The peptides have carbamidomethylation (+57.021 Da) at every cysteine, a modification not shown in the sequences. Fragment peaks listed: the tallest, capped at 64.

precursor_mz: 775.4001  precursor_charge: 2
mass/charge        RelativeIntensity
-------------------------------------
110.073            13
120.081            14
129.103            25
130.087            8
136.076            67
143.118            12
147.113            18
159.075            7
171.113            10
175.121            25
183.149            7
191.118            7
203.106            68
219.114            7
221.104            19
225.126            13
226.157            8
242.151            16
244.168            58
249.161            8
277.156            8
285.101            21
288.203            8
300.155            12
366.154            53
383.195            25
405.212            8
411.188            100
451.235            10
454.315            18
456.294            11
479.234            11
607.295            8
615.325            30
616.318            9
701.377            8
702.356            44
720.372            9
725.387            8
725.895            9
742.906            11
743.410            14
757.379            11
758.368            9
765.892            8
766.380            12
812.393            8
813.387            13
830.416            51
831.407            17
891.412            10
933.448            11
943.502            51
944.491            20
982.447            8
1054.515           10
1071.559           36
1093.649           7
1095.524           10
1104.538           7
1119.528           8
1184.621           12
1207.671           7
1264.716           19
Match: MAYLQIQSPAGQSR (99%)
PTMs: none | Formula: C66H108N20O21S | Error: +8.9 ppm | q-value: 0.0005 | Specificity: one end was not made by the enzyme | Order taken from the database: M1-Y3, P9-S13
Ion assignments:
136.076: imm Y
175.121: y1
366.154: b3
405.212: internal YLQ
479.234: b4
607.295: b5
615.325: y6
702.356: y7
720.372: b6
766.380: parent-18^2
812.393: y8-18
813.387: y8-17
830.416: y8
831.407: b7-17
943.502: y9
1071.559: y10

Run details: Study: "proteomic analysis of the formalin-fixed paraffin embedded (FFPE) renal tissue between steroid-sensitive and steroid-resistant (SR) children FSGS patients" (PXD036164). The material is from Homo sapiens. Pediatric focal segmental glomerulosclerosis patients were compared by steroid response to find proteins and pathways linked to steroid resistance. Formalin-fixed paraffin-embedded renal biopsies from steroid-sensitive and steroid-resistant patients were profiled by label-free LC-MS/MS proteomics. FFPE sections deparaffinized (xylene, ethanol series), lysed/reduced/alkylated at 99°C, trypsin digested, C18 desalted; EASY-nLC 1200 C18 75 min gradient on Q Exactive HF-X, DDA, HCD. Experimental condition: material: kidney biopsy, formalin-fixed paraffin-embedded; clinical group: focal segmental glomerulosclerosis (children). The proteins had been digested by trypsin. Ions fragmented via HCD.